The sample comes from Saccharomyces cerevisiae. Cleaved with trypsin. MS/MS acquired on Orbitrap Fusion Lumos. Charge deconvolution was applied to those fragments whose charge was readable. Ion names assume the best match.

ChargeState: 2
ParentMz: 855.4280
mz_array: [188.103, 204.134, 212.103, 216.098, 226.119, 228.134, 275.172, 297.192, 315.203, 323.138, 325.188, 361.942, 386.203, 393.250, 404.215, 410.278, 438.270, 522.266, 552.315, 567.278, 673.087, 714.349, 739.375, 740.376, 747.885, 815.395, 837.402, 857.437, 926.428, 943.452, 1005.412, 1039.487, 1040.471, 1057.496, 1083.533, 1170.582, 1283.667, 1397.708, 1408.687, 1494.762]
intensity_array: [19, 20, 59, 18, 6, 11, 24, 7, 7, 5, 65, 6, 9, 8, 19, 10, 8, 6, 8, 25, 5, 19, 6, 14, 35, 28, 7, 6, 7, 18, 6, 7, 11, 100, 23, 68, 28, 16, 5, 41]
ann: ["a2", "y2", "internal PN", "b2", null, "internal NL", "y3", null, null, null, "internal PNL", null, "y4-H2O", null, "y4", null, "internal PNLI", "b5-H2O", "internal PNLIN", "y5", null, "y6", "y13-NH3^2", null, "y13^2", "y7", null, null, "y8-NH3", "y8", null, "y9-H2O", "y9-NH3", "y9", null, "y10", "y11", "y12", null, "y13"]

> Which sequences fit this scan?
NTPNLINQTFYEAGK - confident

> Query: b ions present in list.
b2.